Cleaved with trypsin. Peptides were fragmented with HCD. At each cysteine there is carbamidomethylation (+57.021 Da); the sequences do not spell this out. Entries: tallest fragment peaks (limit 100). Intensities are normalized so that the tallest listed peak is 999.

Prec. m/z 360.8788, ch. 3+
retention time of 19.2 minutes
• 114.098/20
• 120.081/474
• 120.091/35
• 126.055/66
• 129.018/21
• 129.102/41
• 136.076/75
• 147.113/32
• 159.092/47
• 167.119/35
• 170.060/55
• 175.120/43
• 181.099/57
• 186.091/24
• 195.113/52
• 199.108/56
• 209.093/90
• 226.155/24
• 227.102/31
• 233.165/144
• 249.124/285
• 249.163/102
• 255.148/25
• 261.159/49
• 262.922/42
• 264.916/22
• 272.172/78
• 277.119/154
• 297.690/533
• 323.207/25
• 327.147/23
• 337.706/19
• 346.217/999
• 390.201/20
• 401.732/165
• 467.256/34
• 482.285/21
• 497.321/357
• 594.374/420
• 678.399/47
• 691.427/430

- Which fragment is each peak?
  y1 at 175.120, y2 at 272.172, y4 at 497.321, y4(2+) at 249.163, y5 at 594.374, y5(2+) at 297.690, y6 at 691.427, y6(2+) at 346.217, b2 at 261.159, b3 at 390.201, y2-17 at 255.148, y6-17(2+) at 337.706, y7-18(2+) at 401.732, a2 at 233.165, PP-28 internal at 167.119, PP internal at 195.113, EP-28 internal at 199.108, EP-18 internal at 209.093, PK internal at 226.155, EP internal at 227.102, FE-28 internal at 249.124, FE internal at 277.119, PPK internal at 323.207, immonium F at 120.081

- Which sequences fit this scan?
  #1 IFEPPPKPR [confident, 99%]

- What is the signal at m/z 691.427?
  For m/z 691.427, the assignment is y6: the last 6 residues (PPPKPR), charge 1+.

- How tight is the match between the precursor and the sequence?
  Calculated m/z 360.8782 implies an error of +1.7 ppm.

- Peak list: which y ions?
  y1, y2, y4, y5 and y6.

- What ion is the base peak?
  That peak, m/z 346.217, is y6(2+): the last 6 residues (PPPKPR), charge 2+.